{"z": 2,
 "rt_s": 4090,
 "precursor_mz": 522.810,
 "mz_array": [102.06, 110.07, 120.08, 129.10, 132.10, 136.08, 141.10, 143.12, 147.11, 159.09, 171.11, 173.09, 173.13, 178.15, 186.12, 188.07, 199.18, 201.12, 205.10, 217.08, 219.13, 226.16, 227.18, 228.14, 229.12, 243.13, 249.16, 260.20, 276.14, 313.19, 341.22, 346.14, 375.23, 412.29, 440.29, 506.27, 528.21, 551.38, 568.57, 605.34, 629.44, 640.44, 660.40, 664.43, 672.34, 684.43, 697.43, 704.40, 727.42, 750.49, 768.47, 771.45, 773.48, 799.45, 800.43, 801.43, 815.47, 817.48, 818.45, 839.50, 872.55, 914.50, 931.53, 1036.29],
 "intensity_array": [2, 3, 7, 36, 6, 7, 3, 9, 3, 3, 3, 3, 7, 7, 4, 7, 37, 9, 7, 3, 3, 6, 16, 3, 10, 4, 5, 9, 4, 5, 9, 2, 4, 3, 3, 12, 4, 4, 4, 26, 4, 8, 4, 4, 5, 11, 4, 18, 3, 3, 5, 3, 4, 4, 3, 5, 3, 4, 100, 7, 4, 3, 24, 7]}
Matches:
- LLNVVMDLK, secure
Modifications: none; Theoretical neutral mass: 1043.6049 Da; Species: Homo sapiens; Observed mass: 1043.605 Da; Order taken from the database: none
Assignments:
y(1) 147.11
y(2) 260.20
y(3) 375.23
y(4) 506.27
y(5) 605.34
y(6) 704.40
y(7) 818.45
y(8) 931.53
b(2) 227.18
b(3) 341.22
b(4) 440.29
y(1)-H2O 129.10
y(7)-H2O 800.43
y(7)-NH3 801.43
y(8)-NH3 914.50
a(2) 199.18
a(4) 412.29
internal DL-CO 201.12
internal LN 228.14
internal DL 229.12
internal NVV 313.19
internal VMD 346.14

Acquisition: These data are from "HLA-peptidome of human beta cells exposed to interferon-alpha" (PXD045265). Organism: Homo sapiens. HLA-I immunoprecipitation with W6/32 antibody, peptides eluted in 10% acetic acid, fractionated by RP-HPLC (odd/even pools), analysed on Ultimate 3000 RSLCnano with Fusion Lumos, C18 column, DDA, label-free. Sample details: strain: ECN90 beta-cell line; material: pancreatic beta cells; treatment: interferon-alpha; fraction: odd HPLC fractions pool. Peptides analyzed as is, no protease digest.